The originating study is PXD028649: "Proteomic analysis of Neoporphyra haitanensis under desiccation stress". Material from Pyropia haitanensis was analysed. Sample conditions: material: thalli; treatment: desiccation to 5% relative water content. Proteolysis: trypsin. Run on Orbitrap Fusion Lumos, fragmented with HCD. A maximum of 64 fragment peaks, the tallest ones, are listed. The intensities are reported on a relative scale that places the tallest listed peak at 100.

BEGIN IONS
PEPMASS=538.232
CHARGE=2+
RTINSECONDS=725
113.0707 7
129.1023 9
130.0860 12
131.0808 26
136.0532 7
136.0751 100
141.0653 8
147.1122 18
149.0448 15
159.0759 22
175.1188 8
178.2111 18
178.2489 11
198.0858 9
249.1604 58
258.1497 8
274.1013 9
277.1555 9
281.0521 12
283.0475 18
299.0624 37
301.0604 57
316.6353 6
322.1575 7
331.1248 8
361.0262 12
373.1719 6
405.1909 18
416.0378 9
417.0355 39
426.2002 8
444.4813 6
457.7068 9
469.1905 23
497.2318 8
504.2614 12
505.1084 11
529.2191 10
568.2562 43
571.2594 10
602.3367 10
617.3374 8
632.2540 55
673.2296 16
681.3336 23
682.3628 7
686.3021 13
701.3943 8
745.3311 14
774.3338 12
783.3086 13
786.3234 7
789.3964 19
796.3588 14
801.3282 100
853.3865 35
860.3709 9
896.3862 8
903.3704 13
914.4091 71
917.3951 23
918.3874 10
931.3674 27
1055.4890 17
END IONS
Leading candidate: GTGDLYM(ox)M(ox)R (firm, 99%)
Mods: oxidation on M7 and oxidation on M8 | Chemical formula: C43H70N12O16S2 | Calculated mass: 1074.4474 Da | Backbone bonds with an ion: 7 of 8 | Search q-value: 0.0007 | Residues whose order the peaks leave open: G1-T2
Identified fragments: {"131.0808": "a2", "136.0751": "Imm-Y", "141.0653": "b2-H2O", "159.0759": "b2", "175.1188": "y1", "198.0858": "b3-H2O", "274.1013": "internal-TGD", "316.6353": "y4^2", "322.1575": "y2", "331.1248": "b4", "373.1719": "y5^2", "405.1909": "y3-CH4SO", "426.2002": "b5-H2O", "469.1905": "y3", "529.2191": "precursor-H2O^2", "568.2562": "y4-CH4SO", "632.2540": "y4", "745.3311": "y5", "853.3865": "y7-CH4SO", "860.3709": "y6", "917.3951": "y7"}